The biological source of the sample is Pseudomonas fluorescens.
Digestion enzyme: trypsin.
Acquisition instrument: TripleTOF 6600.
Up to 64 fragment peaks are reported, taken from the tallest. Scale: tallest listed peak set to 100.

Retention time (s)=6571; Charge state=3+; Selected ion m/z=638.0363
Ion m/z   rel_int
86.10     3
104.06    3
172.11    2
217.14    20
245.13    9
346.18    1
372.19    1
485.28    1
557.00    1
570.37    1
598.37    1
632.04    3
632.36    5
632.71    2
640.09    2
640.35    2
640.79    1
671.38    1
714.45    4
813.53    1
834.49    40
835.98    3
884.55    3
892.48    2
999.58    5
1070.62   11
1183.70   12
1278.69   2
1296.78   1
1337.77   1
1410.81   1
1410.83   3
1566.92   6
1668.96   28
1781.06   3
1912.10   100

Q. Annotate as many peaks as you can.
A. 714.45 y7; 813.53 y8 +V; 884.55 y9 +A; 999.58 y10 +D; 1070.62 y11 +A; 1183.70 y12 +L; 1296.78 y13 +I; 1410.83 y14 +N; 1566.92 y16 +GV; 834.49 y17++ +T; 1781.06 y18 +L; 245.13 b2 +ML; 346.18 b3 +T; 217.14 a2; 632.04 parent-H2O+++; 632.36 parent-NH3+++; 1912.10 parent; 372.19 TGVN internal; 86.10 imm. L/I; 104.06 imm. M

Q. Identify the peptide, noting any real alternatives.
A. MLTGVNILADAVKATLGPK, high, 99%